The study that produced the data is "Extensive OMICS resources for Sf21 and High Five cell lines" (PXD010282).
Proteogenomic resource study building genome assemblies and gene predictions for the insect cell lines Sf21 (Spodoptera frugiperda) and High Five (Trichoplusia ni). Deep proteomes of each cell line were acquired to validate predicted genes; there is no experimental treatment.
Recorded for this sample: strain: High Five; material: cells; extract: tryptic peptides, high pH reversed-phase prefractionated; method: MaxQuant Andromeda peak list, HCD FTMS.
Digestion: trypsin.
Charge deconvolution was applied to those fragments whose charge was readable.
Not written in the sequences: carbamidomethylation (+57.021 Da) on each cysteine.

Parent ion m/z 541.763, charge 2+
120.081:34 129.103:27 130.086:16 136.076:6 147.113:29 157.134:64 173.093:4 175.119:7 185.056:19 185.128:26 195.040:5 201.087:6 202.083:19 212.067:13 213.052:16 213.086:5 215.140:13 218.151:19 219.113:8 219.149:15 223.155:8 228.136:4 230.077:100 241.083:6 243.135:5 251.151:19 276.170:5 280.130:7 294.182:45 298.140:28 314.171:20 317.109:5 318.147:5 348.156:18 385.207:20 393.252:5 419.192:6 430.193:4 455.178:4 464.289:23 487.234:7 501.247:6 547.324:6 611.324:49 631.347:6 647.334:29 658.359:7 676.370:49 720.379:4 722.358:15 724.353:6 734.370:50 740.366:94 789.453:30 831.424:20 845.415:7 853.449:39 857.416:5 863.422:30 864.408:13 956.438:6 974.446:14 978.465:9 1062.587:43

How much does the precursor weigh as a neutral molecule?
1081.511 Da, from (m/z − 1.00728) × 2.

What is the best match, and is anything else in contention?
  DNIEM[+15.9949]AVFK (99%)

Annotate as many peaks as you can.
- y1, 147.113
- y2, 294.182
- y3, 393.252
- y4, 464.289
- y5, 611.324
- y6, 740.366
- y7, 853.449
- b2, 230.077
- y1-18, 129.103
- y1-17, 130.086
- y2-18, 276.170
- y5-64, 547.324
- y6-64, 676.370
- y6-18, 722.358
- y7-64, 789.453
- b2-18, 212.067
- b2-17, 213.052
- b4-17, 455.178
- a2, 202.083
- IE-28 internal, 215.140
- NI internal, 228.136
- IE internal, 243.135
- M[+15.9949]AV internal, 318.147
- immonium F, 120.081

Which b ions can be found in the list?
b2.

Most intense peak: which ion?
The ion observed at m/z 230.077 is b2. It represents the first 2 residues (DN), charge 1+.

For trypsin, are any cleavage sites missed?
The peptide contains none.

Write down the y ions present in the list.
y1, y2, y3, y4, y5, y6 and y7.